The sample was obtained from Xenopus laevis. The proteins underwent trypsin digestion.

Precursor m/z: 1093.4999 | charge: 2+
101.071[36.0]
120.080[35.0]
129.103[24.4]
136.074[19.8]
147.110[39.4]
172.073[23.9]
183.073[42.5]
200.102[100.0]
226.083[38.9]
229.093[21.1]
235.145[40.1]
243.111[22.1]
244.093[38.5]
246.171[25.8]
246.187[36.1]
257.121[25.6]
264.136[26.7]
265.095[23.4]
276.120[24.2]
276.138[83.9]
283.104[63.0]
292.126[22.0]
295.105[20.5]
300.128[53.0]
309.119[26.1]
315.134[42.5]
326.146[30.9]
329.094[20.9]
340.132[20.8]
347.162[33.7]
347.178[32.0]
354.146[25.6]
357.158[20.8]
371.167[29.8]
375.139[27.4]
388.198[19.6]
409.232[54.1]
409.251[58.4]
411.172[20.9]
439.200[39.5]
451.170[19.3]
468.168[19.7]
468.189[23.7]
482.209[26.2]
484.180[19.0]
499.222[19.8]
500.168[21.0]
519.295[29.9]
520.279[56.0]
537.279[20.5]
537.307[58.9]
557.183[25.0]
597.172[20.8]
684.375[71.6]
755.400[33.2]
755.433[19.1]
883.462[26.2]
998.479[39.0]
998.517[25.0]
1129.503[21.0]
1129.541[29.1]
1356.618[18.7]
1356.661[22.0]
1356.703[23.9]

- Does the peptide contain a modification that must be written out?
  Yes, this peptide carries carbamidomethylation on C7.

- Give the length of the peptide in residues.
  20 residues in total.

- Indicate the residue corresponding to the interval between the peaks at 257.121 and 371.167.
  The match is asparagine (N): gap 114.046, residue mass 114.043.

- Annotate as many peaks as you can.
  y1+ +K (147.110), y2+ +V (246.187), y3+ +Y (409.251), y4+ +Q (537.307), y5+ +F (684.375), y6+ +A (755.400), y7+ +Q (883.462), y8+ +D (998.479), y9+ +M (1129.541), y12+ +GGL (1356.661), b2+ +AQ (200.102), b3+ +G (257.121), b4+ +N (371.167), b5+ +Q (499.222), y1-H2O+ (129.103), y4-H2O+ (519.295), y4-NH3+ (520.279), b2-NH3+ (183.073), b4-NH3+ (354.146), b5-NH3+ (482.209), int NGG (229.093), int QGN (300.128), int DQA (315.134), int FQY (439.200), Q immonium (101.071), F immonium (120.080), Y immonium (136.074)

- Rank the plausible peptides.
  AQGNQGC(cam)NGGLMDQAFQYVK
Probability correct: 99%

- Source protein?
  Cathepsin L2 isoform X1 (ctsv.L, A0A8J0U8U9), residues 187 to 206; the same sequence is also encoded elsewhere (other genes: 1).

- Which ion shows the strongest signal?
  m/z 200.102 is b2+: the first 2 residues (AQ), charge 1+.